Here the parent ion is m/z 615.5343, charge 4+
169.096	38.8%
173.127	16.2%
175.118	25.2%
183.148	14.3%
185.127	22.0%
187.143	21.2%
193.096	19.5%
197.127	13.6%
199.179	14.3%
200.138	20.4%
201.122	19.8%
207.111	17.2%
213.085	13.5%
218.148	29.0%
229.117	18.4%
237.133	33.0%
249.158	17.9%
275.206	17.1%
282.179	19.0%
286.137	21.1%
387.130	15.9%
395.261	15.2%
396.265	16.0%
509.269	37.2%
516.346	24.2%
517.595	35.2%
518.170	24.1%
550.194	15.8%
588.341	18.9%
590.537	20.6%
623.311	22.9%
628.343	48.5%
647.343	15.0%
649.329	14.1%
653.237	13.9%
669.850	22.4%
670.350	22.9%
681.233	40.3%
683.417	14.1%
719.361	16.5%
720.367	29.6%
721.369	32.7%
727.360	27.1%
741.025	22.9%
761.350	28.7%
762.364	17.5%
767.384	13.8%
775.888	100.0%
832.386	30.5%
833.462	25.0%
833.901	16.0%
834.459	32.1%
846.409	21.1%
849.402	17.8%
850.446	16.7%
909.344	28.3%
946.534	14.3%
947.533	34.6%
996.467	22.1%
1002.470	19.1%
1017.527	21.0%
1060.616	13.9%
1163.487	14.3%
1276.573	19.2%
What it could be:
- MPEC(+57.02)YLDPDTERDASYGALKK | fairly high, 90%
Modifications: carbamidomethylation on C4
Elemental formula: C105H163N27O37S2
Mass error: -2.6 ppm
Backbone bonds with an ion: 7 of 20
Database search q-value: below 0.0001
Protein match: Desmoplakin b (LOC115591463, A0A671W225)
Taxon: Sparus aurata
Labelled peaks:
* 775.888 = y14++
* 681.233 = b5+
* 517.595 = y14+++
* 909.344 = b7+
* 727.360 = y13++
* 516.346 = y5+
* 518.170 = b4+
* 670.350 = y12++ isotope
* 669.850 = y12++
* 275.206 = y2+
* 387.130 = internal PEC(+57.02)
* 550.194 = internal PEC(+57.02)Y
* 653.237 = a5+

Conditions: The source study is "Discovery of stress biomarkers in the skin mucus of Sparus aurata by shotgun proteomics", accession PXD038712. Organism of origin: Sparus aurata. Sample details: material: skin mucus; treatment: repeated net-handling. Digestion enzyme: trypsin. The measurements were made on Q Exactive.